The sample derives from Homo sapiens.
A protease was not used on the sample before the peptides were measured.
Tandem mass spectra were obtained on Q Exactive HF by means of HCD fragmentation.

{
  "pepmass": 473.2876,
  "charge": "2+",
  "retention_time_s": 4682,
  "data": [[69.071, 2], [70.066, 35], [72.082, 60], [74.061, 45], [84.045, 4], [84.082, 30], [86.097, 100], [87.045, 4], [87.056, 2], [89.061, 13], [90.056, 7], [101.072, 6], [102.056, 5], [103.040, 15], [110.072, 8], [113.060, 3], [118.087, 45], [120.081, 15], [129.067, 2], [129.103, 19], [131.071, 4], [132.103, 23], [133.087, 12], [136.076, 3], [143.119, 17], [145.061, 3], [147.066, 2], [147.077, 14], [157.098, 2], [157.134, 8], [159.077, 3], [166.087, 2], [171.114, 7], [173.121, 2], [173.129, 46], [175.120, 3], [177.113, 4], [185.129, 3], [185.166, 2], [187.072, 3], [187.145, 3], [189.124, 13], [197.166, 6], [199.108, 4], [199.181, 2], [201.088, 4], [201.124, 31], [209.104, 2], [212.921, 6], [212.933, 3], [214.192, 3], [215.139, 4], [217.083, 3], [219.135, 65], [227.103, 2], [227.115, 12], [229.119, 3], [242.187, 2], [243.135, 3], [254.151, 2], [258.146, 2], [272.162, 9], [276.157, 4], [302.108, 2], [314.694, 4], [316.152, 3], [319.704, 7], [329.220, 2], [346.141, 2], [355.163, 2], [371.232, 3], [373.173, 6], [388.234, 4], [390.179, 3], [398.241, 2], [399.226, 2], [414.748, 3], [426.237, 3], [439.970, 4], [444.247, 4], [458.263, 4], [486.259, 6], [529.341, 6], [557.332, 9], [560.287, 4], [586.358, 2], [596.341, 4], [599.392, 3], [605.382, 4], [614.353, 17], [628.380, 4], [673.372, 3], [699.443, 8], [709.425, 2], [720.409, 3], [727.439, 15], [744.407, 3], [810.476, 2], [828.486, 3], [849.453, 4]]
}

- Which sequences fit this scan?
  KLSDIGITV
Confidence in the match: 0.99

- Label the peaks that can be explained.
  imm L/I 86.097, y2 219.135, imm V 72.082, imm T 74.061, y1 118.087, y2-H2O 201.124, imm K-NH3 84.082, b6 614.353, int. IG-CO 143.119, b7 727.439, int. GIT 272.162, b5 557.332, a7 699.443, int. IG 171.114, int. SDIG 373.173, a5 529.341, b6-H2O 596.341, int. IT 215.139, b4 444.247, int. DI 229.119, b8 828.486, int. IT-CO 187.145, int. LSD 316.152, b8(2+) 414.748, y4-H2O 371.232, b4-H2O 426.237, a2 214.192, b8-H2O 810.476, b2 242.187, int. DIGI 399.226, b3 329.220, int. GIT-H2O 254.151, a6 586.358, b7-H2O 709.425

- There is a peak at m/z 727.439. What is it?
  Assignment for m/z 727.439: b7, i.e. the first 7 residues (KLSDIGI), charge 1+.

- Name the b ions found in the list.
  b2, b3, b4, b5, b6, b7 and b8.

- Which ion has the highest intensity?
  mz=86.097; ion=imm L/I; description=the immonium ion of leucine or isoleucine